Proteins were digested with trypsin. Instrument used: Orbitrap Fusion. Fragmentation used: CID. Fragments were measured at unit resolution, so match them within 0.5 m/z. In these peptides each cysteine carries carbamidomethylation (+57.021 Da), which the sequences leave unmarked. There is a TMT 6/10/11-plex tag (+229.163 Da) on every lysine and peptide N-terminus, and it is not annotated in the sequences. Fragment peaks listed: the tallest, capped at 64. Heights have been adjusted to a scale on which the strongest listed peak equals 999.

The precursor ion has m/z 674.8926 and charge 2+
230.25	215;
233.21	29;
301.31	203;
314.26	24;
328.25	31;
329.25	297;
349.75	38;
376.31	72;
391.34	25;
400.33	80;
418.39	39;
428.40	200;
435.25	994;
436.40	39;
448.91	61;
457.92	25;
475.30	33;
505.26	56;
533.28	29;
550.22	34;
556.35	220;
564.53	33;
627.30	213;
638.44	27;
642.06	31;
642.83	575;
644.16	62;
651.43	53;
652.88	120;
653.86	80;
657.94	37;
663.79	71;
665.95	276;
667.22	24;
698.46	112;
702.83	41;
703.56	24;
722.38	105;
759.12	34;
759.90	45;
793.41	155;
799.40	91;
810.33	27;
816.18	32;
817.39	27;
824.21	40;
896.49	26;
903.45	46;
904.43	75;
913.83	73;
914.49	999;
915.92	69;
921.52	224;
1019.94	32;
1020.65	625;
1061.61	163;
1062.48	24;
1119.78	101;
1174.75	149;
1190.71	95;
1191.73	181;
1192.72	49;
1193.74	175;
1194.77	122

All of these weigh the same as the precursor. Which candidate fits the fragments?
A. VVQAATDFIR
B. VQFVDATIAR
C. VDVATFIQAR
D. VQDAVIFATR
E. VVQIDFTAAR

Candidate A.

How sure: 0.99
Annotated peaks: 301.31 a1, 329.25 b1, 400.33 a2, 428.40 b2, 435.25 y3, 436.40 y3 iso1, 533.28 y4-NH3, 550.22 y4, 556.35 b3, 627.30 b4, 651.43 y5, 665.95 precursor-H2O++, 698.46 b5, 722.38 y6, 793.41 y7, 799.40 b6, 896.49 b7-H2O, 903.45 y8-H2O, 904.43 y8-NH3, 914.49 b7, 921.52 y8, 1020.65 y9, 1061.61 b8, 1062.48 b8 iso1, 1174.75 b9